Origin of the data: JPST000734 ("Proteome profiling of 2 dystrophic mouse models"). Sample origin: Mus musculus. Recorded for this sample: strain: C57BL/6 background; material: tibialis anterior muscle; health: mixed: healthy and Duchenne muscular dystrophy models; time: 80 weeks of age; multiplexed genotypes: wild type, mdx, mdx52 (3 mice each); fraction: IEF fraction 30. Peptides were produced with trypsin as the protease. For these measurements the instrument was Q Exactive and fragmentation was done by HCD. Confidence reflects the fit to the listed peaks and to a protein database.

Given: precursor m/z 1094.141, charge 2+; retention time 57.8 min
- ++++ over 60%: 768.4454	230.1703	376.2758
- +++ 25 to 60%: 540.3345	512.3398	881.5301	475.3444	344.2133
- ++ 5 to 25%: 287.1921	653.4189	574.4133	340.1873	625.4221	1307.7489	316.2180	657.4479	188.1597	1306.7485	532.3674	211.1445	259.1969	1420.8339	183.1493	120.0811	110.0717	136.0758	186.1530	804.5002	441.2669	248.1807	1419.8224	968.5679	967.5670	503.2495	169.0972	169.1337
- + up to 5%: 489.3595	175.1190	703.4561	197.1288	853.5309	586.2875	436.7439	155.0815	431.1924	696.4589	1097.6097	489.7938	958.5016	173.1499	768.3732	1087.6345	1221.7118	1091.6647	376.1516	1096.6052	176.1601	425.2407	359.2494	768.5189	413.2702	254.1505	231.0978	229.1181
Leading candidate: (+229.16)-GGPVIDLPLEYTEVVK(+229.16)
ID confidence: 99%
Competing matches: -
Modifications: a TMT 6/10/11-plex tag on the N-terminus and a TMT 6/10/11-plex tag on K16
Elemental formula: C96[13C]8H169N19[15N]2O29
Calculated mass: 2186.2604 Da
Intensity explained: 87%
Bond coverage: 14 of 15
Protein match: Titin (Ttn, A2ASS6)
Location: 28657-28672
Observed mass: 2186.267 Da
Termini: one end was not made by the enzyme
Identified fragments:
| m/z | ion |
|---|---|
| 376.2758 | y1 |
| 475.3444 | y2 |
| 574.4133 | y3 |
| 703.4561 | y4 |
| 804.5002 | y5 |
| 967.5670 | y6 |
| 1096.6052 | y7 |
| 1306.7485 | y9 |
| 1419.8224 | y10 |
| 287.1921 | b1 |
| 344.2133 | b2 |
| 441.2669 | b3 |
| 540.3345 | b4 |
| 653.4189 | b5 |
| 768.4454 | b6 |
| 881.5301 | b7 |
| 1091.6647 | b9 |
| 359.2494 | y1-17 |
| 259.1969 | a1 |
| 316.2180 | a2 |
| 413.2702 | a3 |
| 512.3398 | a4 |
| 625.4221 | a5 |
| 853.5309 | a7 |
| 155.0815 | internal-GP |
| 169.1337 | internal-PV-28 |
| 183.1493 | internal-LP-28 |
| 197.1288 | internal-PV |
| 211.1445 | internal-LP |
| 229.1181 | internal-ID |
| 231.0978 | internal-TE |
| 254.1505 | internal-GPV |
| 340.1873 | internal-PLE |
| 425.2407 | internal-PVID |
| 503.2495 | internal-PLEY |
| 136.0758 | immonium Y |
| 230.1703 | cleaved tag |
| 968.5679 | y6 isotope |
| 1097.6097 | y7 isotope |
| 1307.7489 | y9 isotope |
| 1420.8339 | y10 isotope |